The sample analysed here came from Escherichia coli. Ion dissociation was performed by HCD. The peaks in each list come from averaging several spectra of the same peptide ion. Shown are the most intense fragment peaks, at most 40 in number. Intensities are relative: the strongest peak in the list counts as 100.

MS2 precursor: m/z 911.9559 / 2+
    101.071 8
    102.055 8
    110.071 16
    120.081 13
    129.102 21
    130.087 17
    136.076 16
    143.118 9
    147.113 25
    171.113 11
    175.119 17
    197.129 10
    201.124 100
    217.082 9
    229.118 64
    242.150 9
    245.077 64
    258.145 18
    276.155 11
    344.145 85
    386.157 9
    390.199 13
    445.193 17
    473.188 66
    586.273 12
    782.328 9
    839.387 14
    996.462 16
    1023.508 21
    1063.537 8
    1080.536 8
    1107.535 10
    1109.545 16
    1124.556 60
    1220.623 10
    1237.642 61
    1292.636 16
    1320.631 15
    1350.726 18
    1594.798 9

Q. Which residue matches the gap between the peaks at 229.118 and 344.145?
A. The spacing comes out at 115.027. That corresponds to aspartate (D), residue mass 115.027.

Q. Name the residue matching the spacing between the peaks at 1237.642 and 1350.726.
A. The gap comes to 113.084. The residue that fits is leucine or isoleucine (L/I), residue mass 113.084.

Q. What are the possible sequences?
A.
  DLDEIITIAGQELNEK and a sodium ion in place of a proton (+21.982 Da), position not fixed by the fragments 0.99

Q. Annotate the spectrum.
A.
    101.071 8 immonium Q
    102.055 8 immonium E
    110.071 16 unknown
    120.081 13 unknown
    129.102 21 y1-H2O
    130.087 17 y1-NH3
    136.076 16 unknown
    143.118 9 unknown
    147.113 25 y1
    171.113 11 unknown
    175.119 17 unknown
    197.129 10 unknown
    201.124 100 a2
    217.082 9 int. DE-CO
    229.118 64 b2
    242.150 9 int. IAG
    245.077 64 int. DE
    258.145 18 y2-H2O
    276.155 11 y2
    344.145 85 b3
    386.157 9 unknown
    390.199 13 y3
    445.193 17 a4
    473.188 66 b4
    586.273 12 b5
    782.328 9 unknown
    839.387 14 y7
    996.462 16 unknown
    1023.508 21 y9
    1063.537 8 unknown
    1080.536 8 unknown
    1107.535 10 y10-NH3
    1109.545 16 unknown
    1124.556 60 y10
    1220.623 10 y11-NH3
    1237.642 61 y11
    1292.636 16 a12
    1320.631 15 b12
    1350.726 18 y12
    1594.798 9 y14

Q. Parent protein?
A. Pantothenate synthetase (panC, P31663), residues 221 to 236.

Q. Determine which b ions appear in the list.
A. b2, b3, b4, b5 and b12.

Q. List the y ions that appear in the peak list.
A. y1, y2, y3, y7, y9, y10, y11, y12 and y14.